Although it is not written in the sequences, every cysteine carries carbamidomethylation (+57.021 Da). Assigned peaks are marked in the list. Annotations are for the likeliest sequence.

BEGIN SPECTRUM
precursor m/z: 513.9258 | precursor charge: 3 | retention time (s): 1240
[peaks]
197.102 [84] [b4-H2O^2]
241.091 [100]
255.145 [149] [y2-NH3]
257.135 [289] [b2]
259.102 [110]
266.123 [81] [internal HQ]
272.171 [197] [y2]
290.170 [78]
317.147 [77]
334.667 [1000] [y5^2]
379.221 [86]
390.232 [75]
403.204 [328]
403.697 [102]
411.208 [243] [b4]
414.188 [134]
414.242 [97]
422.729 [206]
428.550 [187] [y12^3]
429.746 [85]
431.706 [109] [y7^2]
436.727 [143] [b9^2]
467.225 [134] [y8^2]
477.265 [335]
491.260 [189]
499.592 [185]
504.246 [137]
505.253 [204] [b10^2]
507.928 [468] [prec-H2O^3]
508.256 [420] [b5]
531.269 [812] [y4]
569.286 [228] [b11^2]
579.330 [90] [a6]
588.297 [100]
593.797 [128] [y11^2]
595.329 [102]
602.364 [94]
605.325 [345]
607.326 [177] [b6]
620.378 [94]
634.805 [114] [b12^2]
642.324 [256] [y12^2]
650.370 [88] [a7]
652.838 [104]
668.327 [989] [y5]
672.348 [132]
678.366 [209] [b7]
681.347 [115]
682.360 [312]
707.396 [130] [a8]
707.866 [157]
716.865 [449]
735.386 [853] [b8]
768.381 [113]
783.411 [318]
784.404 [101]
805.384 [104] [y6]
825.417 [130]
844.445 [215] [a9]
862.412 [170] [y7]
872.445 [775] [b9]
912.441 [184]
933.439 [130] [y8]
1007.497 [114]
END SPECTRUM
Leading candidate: (+43.01)-GRPGPVAGHHQMPR
Probability: 99%
Also possible: none
Mods: carbamylation on the N-terminus
Molecular formula: C64H102N26O17S
Theoretical neutral mass: 1538.7637 Da
Precursor mass error: -5.3 ppm
Explained intensity: 63%
Species: Homo sapiens
Residues whose order the peaks leave open: G1-R2, P13-R14

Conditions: This one is from Homo sapiens. The sample: strain: BT-474; material: cultured breast cancer cells; extract: full proteome, hydrophilic strong anion exchange fractionation; fraction: 3. Enzyme: trypsin. The spectra were recorded with HCD fragmentation.